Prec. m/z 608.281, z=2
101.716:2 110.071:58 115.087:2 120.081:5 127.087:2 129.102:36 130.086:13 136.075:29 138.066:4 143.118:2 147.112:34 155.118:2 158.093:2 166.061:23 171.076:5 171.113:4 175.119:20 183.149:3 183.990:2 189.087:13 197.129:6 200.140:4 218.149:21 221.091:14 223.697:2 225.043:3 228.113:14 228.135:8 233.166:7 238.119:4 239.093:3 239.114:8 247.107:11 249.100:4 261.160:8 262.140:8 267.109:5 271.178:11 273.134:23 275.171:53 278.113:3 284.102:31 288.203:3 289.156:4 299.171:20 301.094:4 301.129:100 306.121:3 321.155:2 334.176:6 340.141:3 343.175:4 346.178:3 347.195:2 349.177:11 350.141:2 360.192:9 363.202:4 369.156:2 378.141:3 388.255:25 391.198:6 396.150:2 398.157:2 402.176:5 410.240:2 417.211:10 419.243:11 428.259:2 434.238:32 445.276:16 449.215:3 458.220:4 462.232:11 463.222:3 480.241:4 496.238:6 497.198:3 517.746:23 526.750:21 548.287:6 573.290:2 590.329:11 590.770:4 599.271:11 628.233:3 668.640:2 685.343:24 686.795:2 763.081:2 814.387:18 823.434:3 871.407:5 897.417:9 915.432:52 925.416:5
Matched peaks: 175.12 [y1]; 288.20 [y2]; 419.24 [y3]; 548.29 [y4]; 685.34 [y5]; 343.18 [y5++]; 814.39 [y6]; 915.43 [y7]; 458.22 [y7++]; 526.75 [y8++]; 301.13 [b2]; 402.18 [b3]; 158.09 [y1-NH3]; 271.18 [y2-NH3]; 897.42 [y7-H2O]; 449.22 [y7-H2O++]; 517.75 [y8-H2O++]; 273.13 [a2]; 599.27 [precursor-H2O++]; 239.11 [int. HT]; 249.10 [int. EH-H2O]; 267.11 [int. EH]; 378.14 [int. EHE-H2O]; 396.15 [int. EHE]; 497.20 [int. TEHE]; 110.07 [immonium H]; 136.08 [immonium Y]
Proposed sequence: YHTEHEMLR
P(correct): 99%
Modified residues: none; Formula: C52H78N16O16S; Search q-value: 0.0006; Precursor neutral mass: 1214.547 Da; Stretches of unproven order: none

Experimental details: The proteins were cleaved with trypsin. Acquisition: HCD on Q Exactive.